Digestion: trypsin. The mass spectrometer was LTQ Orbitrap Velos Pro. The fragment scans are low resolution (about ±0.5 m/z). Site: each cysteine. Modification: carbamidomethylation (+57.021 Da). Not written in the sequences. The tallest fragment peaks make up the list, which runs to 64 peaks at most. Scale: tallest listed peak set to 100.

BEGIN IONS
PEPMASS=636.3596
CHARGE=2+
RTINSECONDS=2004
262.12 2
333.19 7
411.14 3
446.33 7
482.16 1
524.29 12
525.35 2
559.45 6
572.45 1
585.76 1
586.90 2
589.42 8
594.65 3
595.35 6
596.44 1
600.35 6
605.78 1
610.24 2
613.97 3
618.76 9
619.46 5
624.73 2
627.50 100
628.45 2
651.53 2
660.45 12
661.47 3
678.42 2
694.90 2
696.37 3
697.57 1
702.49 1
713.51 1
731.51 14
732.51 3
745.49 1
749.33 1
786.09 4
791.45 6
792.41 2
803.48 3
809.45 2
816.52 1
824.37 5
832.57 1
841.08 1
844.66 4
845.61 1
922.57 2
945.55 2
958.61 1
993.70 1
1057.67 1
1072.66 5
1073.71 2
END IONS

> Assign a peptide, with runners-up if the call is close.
{"QAGGNLATLLASR": 0.99}

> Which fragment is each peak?
  333.19 y3 +ASR
  446.33 y4 +L
  559.45 y5 +L
  660.45 y6 +T
  731.51 y7 +A
  844.66 y8 +L
  1072.66 y11 +GGN
  411.14 b5-NH3
  524.29 b6-NH3
  595.35 b7-NH3
  696.37 b8-NH3
  922.57 b10-NH3
  627.50 precursor-H2O^2
  525.35 b6-NH3 13C
  596.44 b7-NH3 13C
  661.47 y6 13C
  697.57 b8-NH3 13C
  732.51 y7 13C
  845.61 y8 13C
  1073.71 y11 13C

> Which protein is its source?
Probable monoacyl phosphatidylinositol tetramannoside-binding protein LpqW (lpqW, P9WGU7), residues 484 to 496.

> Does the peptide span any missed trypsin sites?
Count: 0.